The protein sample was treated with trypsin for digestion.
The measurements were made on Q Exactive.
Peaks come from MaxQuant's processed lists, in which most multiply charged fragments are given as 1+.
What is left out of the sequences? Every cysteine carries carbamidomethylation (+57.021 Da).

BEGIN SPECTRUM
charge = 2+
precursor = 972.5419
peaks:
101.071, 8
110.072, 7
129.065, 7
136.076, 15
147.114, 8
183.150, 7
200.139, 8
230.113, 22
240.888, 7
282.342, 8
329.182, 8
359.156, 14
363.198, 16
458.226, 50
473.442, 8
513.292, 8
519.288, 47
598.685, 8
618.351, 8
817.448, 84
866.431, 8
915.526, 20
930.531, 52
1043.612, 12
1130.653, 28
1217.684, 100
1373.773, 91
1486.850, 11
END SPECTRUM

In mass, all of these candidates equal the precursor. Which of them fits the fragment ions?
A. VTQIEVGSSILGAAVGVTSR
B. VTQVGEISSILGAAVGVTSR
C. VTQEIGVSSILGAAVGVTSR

The peptide is VTQEIGVSSILGAAVGVTSR (C). Matched b and y ion counts: 10 for A, 9 for B and 12 for C.

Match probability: 0.99
Peak identities: y3 +TSR = 363.198, y5 +GV = 519.288, y6 +V = 618.351, y9 +GAA = 817.448, y10 +L = 930.531, y11 +I = 1043.612, y12 +S = 1130.653, y13 +S = 1217.684, y15 +GV = 1373.773, y16 +I = 1486.850, b3 +VTQ = 329.182, b4 +E = 458.226, int(GA) = 129.065, int(TQ) = 230.113, int(TQE) = 359.156, imm(Q) = 101.071